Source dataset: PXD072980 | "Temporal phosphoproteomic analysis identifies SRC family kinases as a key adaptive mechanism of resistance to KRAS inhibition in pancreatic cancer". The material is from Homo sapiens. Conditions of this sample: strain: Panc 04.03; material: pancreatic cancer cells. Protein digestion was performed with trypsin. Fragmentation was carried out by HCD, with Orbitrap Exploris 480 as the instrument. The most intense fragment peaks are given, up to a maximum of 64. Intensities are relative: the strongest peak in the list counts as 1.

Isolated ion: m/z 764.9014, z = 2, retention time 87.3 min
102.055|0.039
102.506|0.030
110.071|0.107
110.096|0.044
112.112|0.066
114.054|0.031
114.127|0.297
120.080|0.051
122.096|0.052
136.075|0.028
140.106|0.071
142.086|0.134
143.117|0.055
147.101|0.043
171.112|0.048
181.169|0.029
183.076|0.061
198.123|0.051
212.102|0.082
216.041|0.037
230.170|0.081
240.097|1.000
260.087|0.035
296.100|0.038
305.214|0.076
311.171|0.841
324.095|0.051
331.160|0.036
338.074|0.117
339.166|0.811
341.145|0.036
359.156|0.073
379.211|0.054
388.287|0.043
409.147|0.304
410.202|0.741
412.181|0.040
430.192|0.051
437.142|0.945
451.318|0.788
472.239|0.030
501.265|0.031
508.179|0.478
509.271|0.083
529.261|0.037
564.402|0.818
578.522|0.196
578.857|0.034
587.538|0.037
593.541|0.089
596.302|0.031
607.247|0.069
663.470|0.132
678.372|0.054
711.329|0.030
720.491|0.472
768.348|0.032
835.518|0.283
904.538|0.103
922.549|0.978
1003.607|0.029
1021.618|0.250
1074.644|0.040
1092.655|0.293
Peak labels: 114.054: b1 | 143.117: int VA-CO | 171.112: int VA | 183.076: b2-H3PO4 | 240.097: b3-H3PO4 | 260.087: int SDG | 305.214: whole tag | 324.095: int S[Phospho]GV | 338.074: b3 | 339.166: b4-H3PO4 | 359.156: int VSDG | 409.147: a4 | 410.202: b5-H3PO4 | 437.142: b4 | 451.318: y1 | 508.179: b5 | 509.271: b6-H3PO4 | 564.402: y2 | 596.302: b7-H3PO4 | 607.247: b6 | 663.470: y3 | 711.329: b8-H3PO4 | 720.491: y4 | 768.348: b9-H3PO4 | 835.518: y5 | 904.538: y6-H2O | 922.549: y6 | 1003.607: y7-H2O | 1021.618: y7 | 1074.644: y8-H2O | 1092.655: y8
Sequence: [Acetyl]-AS[Phospho]GVAVSDGVIK[TMTpro]
Probability correct: 0.99
Monoisotopic mass: 1527.7870 Da; Precursor mass error: +0.8 ppm; Intensity explained: 76%; Bond coverage: 10 of 11; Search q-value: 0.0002; From protein: Cofilin-1 (CFL1, P23528); Residues: 2-13; Taxon: Homo sapiens; Observed mass: 1527.788 Da; Residues whose order the peaks leave open: S2-G3